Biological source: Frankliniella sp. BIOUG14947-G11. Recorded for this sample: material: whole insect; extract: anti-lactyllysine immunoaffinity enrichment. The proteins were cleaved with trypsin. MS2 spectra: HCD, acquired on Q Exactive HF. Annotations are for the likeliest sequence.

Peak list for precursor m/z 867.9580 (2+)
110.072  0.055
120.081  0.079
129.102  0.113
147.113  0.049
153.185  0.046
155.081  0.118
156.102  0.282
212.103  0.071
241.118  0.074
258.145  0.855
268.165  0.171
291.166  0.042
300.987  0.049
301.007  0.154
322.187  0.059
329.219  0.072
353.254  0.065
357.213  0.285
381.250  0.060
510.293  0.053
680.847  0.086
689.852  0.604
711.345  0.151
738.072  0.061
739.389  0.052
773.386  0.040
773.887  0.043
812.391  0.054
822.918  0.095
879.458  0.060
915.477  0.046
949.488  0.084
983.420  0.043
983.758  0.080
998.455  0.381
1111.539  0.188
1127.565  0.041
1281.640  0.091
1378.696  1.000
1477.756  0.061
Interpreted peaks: [(120.081, "immonium F"), (155.081, "int PG"), (241.118, "b2-NH3"), (258.145, "b2"), (268.165, "int PGL"), (322.187, "y2"), (329.219, "a3"), (357.213, "b3"), (381.250, "int PGLI"), (510.293, "int PGLIE"), (680.847, "y12-H2O++"), (689.852, "y12++"), (711.345, "y5"), (739.389, "y13++"), (812.391, "y6"), (998.455, "y8"), (1111.539, "y9"), (1281.640, "y11"), (1378.696, "y12"), (1477.756, "y13")]
First choice: GK(+72.02)VPGLIEGTPYEFR [highly likely]
Chemical formula: C80H123N19O24
Calculated mass: 1733.8988 Da
Explained intensity: 75%
Bonds covered: 8 of 14
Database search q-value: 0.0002